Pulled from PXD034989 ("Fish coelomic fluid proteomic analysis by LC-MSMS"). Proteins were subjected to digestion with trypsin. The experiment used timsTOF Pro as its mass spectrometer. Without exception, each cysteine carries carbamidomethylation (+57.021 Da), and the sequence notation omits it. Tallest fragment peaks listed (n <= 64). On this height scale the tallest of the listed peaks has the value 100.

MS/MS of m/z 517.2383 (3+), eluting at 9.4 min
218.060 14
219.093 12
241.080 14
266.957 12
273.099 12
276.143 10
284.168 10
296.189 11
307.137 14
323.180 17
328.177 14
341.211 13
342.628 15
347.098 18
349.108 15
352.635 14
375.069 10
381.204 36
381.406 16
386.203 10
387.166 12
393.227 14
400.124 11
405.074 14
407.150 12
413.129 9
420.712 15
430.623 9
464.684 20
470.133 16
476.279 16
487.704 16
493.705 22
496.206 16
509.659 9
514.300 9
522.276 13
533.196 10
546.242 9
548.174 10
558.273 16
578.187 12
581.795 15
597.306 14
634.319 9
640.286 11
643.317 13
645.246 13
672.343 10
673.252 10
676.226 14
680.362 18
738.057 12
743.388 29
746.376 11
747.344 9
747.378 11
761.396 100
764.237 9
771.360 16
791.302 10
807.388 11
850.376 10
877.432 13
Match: EEECGALPSVHHGK
Chance of being right: 90%
Other contenders: -
Mods: only the fixed ones
Elemental formula: C64H100N20O23S
Explained intensity: 23%
Cleavages seen: 4 of 13
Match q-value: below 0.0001
Neutral mass: 1548.693 Da
Stretches of unproven order: G5-A6, P8-K14
Peak identities: 761.396 [y7], 381.204 [y7^2], 743.388 [y7-18], 581.795 [y11^2], 241.080 [b2-18], 676.226 [b6], 548.174 [b4]